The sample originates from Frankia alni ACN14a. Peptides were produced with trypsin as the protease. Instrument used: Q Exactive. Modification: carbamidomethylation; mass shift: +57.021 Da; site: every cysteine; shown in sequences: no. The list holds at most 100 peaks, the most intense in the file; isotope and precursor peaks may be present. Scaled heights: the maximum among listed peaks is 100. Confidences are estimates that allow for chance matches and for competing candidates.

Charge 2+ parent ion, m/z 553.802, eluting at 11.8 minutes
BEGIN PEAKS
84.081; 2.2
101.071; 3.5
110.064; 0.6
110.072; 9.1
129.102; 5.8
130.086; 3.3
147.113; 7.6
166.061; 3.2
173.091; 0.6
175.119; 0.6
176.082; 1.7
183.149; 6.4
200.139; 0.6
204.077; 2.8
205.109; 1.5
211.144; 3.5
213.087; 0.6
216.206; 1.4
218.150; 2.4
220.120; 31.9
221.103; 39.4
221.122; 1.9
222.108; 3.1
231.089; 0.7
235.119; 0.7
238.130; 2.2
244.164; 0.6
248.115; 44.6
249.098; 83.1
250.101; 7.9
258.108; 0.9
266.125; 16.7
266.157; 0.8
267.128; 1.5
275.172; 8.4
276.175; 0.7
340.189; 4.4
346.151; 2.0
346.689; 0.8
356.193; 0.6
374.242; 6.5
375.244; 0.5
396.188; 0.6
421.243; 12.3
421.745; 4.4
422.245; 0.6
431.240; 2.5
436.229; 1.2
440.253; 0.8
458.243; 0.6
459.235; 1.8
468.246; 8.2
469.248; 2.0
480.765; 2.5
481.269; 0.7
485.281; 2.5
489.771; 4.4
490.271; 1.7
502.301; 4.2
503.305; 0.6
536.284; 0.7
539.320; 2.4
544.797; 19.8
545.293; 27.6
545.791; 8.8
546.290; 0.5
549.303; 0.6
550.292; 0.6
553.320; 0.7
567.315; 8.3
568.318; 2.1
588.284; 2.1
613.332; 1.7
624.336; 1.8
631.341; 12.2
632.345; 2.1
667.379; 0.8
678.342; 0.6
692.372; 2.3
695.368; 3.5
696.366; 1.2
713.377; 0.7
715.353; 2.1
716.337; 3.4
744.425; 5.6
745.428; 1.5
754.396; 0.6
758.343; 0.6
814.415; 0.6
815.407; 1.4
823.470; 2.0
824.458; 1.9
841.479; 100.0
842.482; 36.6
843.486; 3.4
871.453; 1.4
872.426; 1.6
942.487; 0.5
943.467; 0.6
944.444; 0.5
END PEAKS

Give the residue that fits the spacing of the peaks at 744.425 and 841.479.
The spacing comes out at 97.054. That corresponds to proline (P), residue mass 97.053.

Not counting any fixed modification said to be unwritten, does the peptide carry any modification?
Modifications to report: none.

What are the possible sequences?
QHPIEQVGAK
Match probability: 99%
Other contenders: none

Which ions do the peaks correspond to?
84.081 = imm(K-NH3); 101.071 = a_1; 110.072 = imm(H); 129.102 = y_1-H2O; 130.086 = y_1-NH3; 147.113 = y_1; 183.149 = int. PI-CO; 200.139 = y_2-H2O; 211.144 = int. PI; 218.150 = y_2; 235.119 = int. HP; 238.130 = a_2; 248.115 = b_2-H2O; 249.098 = b_2-NH3; 250.101 = b_2-NH3 iso1; 258.108 = int. EQ; 266.125 = b_2; 267.128 = b_2 iso1; 275.172 = y_3; 276.175 = y_3 iso1; 340.189 = int. PIE; 346.151 = b_3-NH3; 356.193 = int. QVGA; 374.242 = y_4; 375.244 = y_4 iso1; 421.243 = y_8^2; 421.745 = y_8^2 iso1; 422.245 = y_8^2 iso2; 436.229 = b_8-H2O^2; 459.235 = b_4-NH3; 468.246 = int. PIEQ; 469.248 = int. PIEQ iso1; 480.765 = y_9-H2O^2; 481.269 = y_9-H2O^2 iso1; 489.771 = y_9^2; 490.271 = y_9^2 iso1; 502.301 = y_5; 503.305 = y_5 iso1; 544.797 = precursor-H2O^2; 545.293 = precursor-NH3^2; 545.791 = precursor-NH3^2 iso1; 546.290 = precursor-NH3^2 iso2; 567.315 = int. PIEQV; 568.318 = int. PIEQV iso1; 588.284 = b_5-NH3; 613.332 = y_6-H2O; 624.336 = int. PIEQVG; 631.341 = y_6; 632.345 = y_6 iso1; 715.353 = b_6-H2O; 716.337 = b_6-NH3; 744.425 = y_7; 745.428 = y_7 iso1; 814.415 = b_7-H2O; 815.407 = b_7-NH3; 823.470 = y_8-H2O; 824.458 = y_8-NH3; 841.479 = y_8; 842.482 = y_8 iso1; 843.486 = y_8 iso2; 872.426 = b_8-NH3; 942.487 = b_9-H2O; 943.467 = b_9-NH3

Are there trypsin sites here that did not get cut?
No site was missed.

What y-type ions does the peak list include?
y1, y2, y3, y4, y5, y6, y7, y8 and y9.

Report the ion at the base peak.
For m/z 841.479, the assignment is y_8: the last 8 residues (PIEQVGAK), charge 1+.

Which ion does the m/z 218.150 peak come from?
The ion y_2 gives the peak at m/z 218.150; it corresponds to the last 2 residues (AK), charge 1+.